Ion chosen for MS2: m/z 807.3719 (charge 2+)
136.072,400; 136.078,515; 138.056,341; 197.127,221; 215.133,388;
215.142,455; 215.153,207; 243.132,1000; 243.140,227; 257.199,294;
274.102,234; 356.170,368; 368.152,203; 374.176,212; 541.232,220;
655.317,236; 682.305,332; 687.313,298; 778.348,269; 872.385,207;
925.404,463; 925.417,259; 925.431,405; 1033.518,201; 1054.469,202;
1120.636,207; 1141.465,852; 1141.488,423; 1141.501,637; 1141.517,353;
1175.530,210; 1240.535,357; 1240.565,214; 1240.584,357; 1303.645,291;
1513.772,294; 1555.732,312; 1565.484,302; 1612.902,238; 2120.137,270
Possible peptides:
#1 ELMVSEGWKDAGYE, probability 0.99
PTMs: none
Chemical formula: C71H104N16O25S
Monoisotopic mass: 1612.7079 Da
Precursor mass error: +13.2 ppm
Matched intensity: 35%
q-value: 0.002
Source protein: Alpha-galactosidase A (GLA, P06280)
Observed mass: 1612.729 Da
Residues whose order the peaks leave open: E1-L2, S5-E6, G7-W8, K9-D10, G12-E14
Annotation:
- 243.132: b2+
- 136.078: immonium Y
- 925.404: y8+
- 215.142: a2+
- 1141.488: y10+
- 356.170: b3-H2O+
- 1240.535: y11+
- 682.305: y6+
- 274.102: SEG internal
- 374.176: b3+
- 1175.530: b10+
- 368.152: y3+

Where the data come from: The sample was sourced from Homo sapiens. Sample details: run type: fraction series; strain: IHW09004; material: HLA-homozygous B lymphoblastoid cells; medium: RPMI with 15% fetal bovine serum and sodium pyruvate; extract: HLA-DQ-bound peptides (SPVL3 antibody affinity eluate); fraction: RP-HPLC fraction 21. Enzyme field: none; sample not digested. Instrument = TripleTOF 5600.